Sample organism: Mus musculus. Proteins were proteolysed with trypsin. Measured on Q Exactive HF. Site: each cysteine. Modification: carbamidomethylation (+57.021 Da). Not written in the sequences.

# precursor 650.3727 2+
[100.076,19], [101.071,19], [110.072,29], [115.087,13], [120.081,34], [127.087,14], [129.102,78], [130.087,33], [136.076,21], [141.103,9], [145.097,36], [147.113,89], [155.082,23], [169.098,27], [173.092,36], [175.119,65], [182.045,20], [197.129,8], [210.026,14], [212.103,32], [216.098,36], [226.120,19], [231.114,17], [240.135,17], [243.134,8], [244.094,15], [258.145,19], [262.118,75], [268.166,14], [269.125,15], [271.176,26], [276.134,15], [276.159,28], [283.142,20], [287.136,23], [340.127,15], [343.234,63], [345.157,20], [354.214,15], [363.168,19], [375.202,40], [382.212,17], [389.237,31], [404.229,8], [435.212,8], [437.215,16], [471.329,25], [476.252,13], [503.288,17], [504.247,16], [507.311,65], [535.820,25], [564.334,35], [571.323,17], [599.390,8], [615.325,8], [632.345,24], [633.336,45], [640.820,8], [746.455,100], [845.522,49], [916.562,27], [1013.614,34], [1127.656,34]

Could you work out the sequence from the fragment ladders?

The precursor appears at m/z 650.3727 with charge 2+; its neutral mass is 1298.731 Da.

y ions: C-terminus first, starting mass water plus a proton (19.018):
y1 147.113: +128.095 = K
y3 343.234: +196.121 = possibly P + V
y4 471.329: +128.095 = K
y5 599.390: +128.061 = Q
y6 746.455: +147.065 = F
y7 845.522: +99.067 = V
y8 916.562: +71.040 = A
y9 1013.614: +97.052 = P
y ion 1127.656: +114.042 = maybe N, or G + G
Beyond the last y ion, up to the whole peptide (MH+): 172.08 = possibly A + T

Stepping through the b ions from the N-terminus, beginning from a proton (1.007):
b2 173.092: +172.085 = possibly A + T
b ion 287.136: +114.044 = maybe N, or G + G

Partial sequence: {172.085}{114.044}PAVFQK{196.121}K.

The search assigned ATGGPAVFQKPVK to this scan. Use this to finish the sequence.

The gap of 172.085 is AT, calculated 172.085.
The gap of 114.044 is GG, calculated 114.043.
The gap of 196.121 is PV, calculated 196.121.
Peptide mass: 1298.735 Da (calculated).

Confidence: 0.99
Interpreted peaks: {"y1": 147.113, "y3": 343.234, "y4": 471.329, "y5": 599.390, "y6": 746.455, "y7": 845.522, "y8": 916.562, "y9": 1013.614, "y9(2+)": 507.311, "y10(2+)": 535.820, "y11": 1127.656, "y11(2+)": 564.334, "b2": 173.092, "b4": 287.136, "y1-H2O": 129.102, "y1-NH3": 130.087, "b2-H2O": 155.082, "b3-H2O": 212.103, "b4-H2O": 269.125, "b6-H2O": 437.215, "a2": 145.097, "int(PA-CO)": 141.103, "int(PA)": 169.098, "int(PV)": 197.129, "int(TGG)": 216.098, "int(GPA)": 226.120, "int(PAV)": 268.166, "int(FQ)": 276.134, "int(GGPA)": 283.142, "int(QKP)": 354.214, "int(VFQ)": 375.202, "int(FQK)": 404.229, "Imm-Q": 101.071, "Imm-F": 120.081}